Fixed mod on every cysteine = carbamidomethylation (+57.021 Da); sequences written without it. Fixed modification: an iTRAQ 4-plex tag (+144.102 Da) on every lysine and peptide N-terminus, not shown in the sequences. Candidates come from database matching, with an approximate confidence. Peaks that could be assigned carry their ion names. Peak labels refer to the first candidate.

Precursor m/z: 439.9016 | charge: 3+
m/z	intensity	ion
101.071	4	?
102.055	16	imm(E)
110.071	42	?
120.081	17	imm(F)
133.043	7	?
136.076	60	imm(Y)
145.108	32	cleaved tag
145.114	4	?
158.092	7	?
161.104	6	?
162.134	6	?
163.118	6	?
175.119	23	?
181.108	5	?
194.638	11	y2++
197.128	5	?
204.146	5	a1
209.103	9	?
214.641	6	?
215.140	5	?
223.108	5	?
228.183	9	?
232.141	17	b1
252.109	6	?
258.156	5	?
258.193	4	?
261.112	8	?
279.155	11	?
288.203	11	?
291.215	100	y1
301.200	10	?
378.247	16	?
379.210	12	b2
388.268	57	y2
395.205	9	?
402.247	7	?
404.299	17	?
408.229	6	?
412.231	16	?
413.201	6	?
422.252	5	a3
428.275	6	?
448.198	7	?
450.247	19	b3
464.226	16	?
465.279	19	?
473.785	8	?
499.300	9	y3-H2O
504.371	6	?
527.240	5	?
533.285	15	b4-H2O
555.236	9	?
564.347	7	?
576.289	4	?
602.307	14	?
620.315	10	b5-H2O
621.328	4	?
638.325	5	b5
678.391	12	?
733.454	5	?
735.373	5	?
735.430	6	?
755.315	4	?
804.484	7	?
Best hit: SFATSYEPK, probability 99%
Elemental formula: C55[13C]6H92N12[15N]2O18
Calculated monoisotopic mass: 1316.6856 Da
Matched intensity: 48%
Cleavages seen: 6 of 8
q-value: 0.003
Source protein: Neutral amino acid transporter B(0) (Slc1a5, P51912)
Residues: 204-212
Species: Mus musculus
Precursor neutral mass: 1316.683 Da
Stretches of unproven order: T4-S5, Y6-E7

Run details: organism=Mus musculus. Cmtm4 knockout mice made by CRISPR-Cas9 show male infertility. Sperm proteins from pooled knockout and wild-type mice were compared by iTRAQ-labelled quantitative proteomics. Conditions of this sample: material: sperm; itraq mix: Cmtm4 knockout and wild type. Digested with trypsin. Instrument: Q Exactive.